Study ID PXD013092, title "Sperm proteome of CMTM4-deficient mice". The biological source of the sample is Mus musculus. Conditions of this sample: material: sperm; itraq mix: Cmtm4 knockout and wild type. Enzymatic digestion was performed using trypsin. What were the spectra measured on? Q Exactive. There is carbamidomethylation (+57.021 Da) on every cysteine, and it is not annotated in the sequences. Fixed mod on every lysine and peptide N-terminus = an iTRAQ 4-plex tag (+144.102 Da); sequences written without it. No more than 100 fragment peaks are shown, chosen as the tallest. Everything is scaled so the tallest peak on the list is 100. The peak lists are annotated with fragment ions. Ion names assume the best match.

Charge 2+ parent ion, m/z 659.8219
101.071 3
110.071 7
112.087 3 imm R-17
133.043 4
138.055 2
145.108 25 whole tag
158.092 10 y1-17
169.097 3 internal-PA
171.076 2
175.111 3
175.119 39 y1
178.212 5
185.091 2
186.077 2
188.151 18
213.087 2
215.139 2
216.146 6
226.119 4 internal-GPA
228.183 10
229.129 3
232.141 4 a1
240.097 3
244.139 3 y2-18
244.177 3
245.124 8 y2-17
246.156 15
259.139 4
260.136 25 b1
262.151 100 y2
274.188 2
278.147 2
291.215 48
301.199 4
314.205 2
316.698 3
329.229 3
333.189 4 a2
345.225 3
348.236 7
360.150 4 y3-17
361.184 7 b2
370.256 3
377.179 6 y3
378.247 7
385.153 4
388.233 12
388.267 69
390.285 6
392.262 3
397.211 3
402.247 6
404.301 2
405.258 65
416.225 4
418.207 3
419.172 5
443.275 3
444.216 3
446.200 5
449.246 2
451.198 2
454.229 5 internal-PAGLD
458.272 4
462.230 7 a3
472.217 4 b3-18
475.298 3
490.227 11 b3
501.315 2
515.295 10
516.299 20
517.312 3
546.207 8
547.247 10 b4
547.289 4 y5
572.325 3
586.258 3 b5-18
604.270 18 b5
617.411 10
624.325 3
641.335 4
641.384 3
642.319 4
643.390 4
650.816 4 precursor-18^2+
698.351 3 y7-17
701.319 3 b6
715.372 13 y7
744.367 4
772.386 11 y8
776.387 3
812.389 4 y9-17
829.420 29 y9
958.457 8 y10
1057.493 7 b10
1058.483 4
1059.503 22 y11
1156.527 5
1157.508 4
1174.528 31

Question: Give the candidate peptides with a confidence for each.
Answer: DTEGGPAGLDSR [very high]

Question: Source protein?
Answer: Protein phosphatase 1B (Ppm1b, Q99NF7), residues 453 to 464.